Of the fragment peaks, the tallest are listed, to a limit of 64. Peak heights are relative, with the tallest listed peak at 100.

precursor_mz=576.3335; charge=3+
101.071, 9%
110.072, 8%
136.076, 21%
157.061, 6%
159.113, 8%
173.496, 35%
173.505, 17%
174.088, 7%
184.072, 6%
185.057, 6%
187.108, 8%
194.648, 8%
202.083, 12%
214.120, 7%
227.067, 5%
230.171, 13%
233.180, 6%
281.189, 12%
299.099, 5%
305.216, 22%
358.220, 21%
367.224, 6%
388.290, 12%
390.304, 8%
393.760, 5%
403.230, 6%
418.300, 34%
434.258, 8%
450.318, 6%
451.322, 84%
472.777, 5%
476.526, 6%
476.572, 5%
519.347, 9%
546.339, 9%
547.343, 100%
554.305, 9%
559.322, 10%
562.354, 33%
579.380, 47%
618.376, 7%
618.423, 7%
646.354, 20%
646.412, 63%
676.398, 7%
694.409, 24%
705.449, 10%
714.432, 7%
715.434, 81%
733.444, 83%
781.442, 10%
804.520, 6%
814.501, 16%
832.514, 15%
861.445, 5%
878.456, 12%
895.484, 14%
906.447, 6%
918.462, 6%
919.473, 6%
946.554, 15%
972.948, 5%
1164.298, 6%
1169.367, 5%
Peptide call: [+304.2071]-LEVSVNSDQK[+304.2071] [secure]
Modified residues: a TMTpro tag on the N-terminus and a TMTpro tag on K10
Calculated mass: 1725.9758 Da
From protein: Integrin alpha-V (Itgav, P43406)
Organism: Mus musculus
Neutral mass: 1725.979 Da
Order taken from the database: none
Interpreted peaks: y1 (451.322), y2 (579.380), y3 (694.409), y4 (781.442), y5 (895.484), b1 (418.300), b2 (547.343), b3 (646.412), b4 (733.444), b5 (832.514), b6 (946.554), y2-NH3 (562.354), y3-H2O (676.398), y5-NH3 (878.456), b4-H2O (715.434), b5-H2O (814.501), a1 (390.304), a2 (519.347), a3 (618.423), a4 (705.449), a5 (804.520), internal VS-CO (159.113), internal NS-CO (174.088), internal NS-H2O (184.072), internal VS (187.108), internal NS (202.083), internal VN (214.120), imm. Q (101.071), intact tag (305.216)
Likely also present: [+304.2071]-ELAEDGYSGVEVR (3+, m/z 576.63): y3 (403.230), y5 (559.322), b3 (618.376), y6 (646.354), b6 (919.473)

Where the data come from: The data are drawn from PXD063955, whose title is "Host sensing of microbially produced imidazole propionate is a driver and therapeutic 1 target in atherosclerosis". Species of origin: Mus musculus. Protein digestion was performed with trypsin. MS/MS on Orbitrap Fusion, fragmentation by HCD.